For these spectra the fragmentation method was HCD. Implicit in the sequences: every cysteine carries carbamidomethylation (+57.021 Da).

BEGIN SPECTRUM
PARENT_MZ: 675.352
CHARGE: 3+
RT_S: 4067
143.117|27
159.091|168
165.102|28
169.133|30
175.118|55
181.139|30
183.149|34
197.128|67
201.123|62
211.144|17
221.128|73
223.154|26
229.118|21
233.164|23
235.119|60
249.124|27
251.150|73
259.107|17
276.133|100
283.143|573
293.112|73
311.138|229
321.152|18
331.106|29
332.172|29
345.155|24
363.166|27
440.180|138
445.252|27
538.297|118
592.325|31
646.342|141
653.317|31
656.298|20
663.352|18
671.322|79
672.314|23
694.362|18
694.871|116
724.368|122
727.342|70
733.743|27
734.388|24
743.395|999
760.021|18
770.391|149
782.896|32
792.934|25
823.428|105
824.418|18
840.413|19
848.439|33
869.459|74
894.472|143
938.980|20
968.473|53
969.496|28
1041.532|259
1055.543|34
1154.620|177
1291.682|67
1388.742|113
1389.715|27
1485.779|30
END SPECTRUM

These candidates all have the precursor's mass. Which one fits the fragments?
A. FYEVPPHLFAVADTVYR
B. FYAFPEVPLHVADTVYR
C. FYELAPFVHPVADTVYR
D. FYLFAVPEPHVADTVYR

A, which is FYEVPPHLFAVADTVYR. Matching b and y ions: 18 for A, 7 for B, 9 for C and 7 for D.

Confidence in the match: secure
Ion assignments: 743.395 (y13^2+); 283.143 (a2); 1041.532 (y9); 311.138 (b2); 1154.620 (y10); 894.472 (y8); 646.342 (y11^2+); 440.180 (b3); 724.368 (y6); 538.297 (y4); 694.871 (y12^2+); 1388.742 (y12); 823.428 (y7); 251.150 (int. HL); 293.112 (int. YE); 197.128 (int. VP); 1291.682 (y11); 201.123 (int. TV); 235.119 (int. PH); 175.118 (y1); 848.439 (y15-18^2+); 592.325 (int. PPHLF); 653.317 (y5); 169.133 (int. VP-28); 1485.779 (y13); 332.172 (int. PPH); 445.252 (int. PPHL); 223.154 (int. HL-28); 792.934 (y14^2+); 734.388 (y13-18^2+); 229.118 (int. EV); 938.980 (y16^2+); 321.152 (y2-17)